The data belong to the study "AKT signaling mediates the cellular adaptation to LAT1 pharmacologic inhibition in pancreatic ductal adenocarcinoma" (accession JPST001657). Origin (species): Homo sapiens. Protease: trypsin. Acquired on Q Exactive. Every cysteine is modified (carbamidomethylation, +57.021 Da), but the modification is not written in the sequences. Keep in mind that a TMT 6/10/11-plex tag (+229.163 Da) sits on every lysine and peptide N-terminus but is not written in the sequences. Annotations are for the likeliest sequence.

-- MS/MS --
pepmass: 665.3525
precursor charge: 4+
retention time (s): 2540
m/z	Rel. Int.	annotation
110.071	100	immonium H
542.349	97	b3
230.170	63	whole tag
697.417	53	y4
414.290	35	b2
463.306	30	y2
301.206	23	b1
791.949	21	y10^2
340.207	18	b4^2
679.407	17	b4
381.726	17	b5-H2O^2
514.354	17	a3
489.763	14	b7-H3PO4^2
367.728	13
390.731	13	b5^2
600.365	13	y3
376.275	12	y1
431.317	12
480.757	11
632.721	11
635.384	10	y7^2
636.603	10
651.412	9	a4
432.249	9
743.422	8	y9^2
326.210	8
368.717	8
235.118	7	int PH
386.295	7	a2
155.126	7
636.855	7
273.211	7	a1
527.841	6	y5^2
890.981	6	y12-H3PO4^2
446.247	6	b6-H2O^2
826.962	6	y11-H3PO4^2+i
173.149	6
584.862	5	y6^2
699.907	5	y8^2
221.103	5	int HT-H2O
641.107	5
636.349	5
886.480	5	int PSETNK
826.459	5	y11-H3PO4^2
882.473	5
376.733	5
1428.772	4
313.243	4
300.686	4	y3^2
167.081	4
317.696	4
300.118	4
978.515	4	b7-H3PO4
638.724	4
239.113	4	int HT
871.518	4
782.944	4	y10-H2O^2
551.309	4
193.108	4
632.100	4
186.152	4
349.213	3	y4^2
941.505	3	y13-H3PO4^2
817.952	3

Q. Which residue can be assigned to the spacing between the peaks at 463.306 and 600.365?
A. Subtraction gives 137.059, which matches the residue mass of histidine (H) (137.059).

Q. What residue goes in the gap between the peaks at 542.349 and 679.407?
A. The residue mass of histidine (H) is 137.059, which matches the gap of 137.058.

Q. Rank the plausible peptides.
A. ALQHTES[+79.9663]PSETNKPHSK
Assignment confidence: strong
Could also be: -